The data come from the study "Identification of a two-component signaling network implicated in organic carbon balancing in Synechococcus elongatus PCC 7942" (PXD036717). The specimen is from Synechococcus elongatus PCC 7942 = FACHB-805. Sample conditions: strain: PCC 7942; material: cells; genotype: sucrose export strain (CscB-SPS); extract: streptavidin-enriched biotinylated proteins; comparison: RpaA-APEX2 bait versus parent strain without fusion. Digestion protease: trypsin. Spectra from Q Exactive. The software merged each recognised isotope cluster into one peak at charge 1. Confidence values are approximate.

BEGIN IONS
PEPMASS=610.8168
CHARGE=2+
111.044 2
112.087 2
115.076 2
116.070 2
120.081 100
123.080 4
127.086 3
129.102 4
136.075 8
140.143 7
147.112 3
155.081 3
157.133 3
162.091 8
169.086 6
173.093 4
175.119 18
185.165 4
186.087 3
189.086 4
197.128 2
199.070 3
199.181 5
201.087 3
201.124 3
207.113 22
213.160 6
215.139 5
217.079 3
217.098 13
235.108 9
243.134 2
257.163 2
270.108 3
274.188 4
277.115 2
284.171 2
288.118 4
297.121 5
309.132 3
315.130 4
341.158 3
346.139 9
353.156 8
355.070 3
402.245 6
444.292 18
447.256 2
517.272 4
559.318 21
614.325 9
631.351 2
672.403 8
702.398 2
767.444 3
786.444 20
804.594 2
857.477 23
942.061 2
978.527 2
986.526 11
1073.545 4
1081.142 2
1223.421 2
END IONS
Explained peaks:
112.09,imm. R-17
120.08,imm. F
173.09,EA-28 internal
175.12,y1
186.09,AN internal
201.09,EA internal
207.11,a2
217.10,b2-18
235.11,b2
257.16,y2-17
270.11,SEA-18 internal
274.19,y2
288.12,SEA internal
297.12,EAN-18 internal
315.13,EAN internal
346.14,b3-18
444.29,y4
559.32,y5
672.40,y6
786.44,y7
857.48,y8
986.53,y9
1073.55,y10
Ranked matches:
1. FSEANLDAVVR (0.99)
Molecular formula: C53H85N15O18; Calculated monoisotopic mass: 1219.6197 Da; Error: -0.5 ppm; Intensity explained: 67%; Bonds covered: 9 of 10; Protein's organism: Synechococcus elongatus; Precursor neutral mass: 1219.619 Da; Stretches of unproven order: A8-V9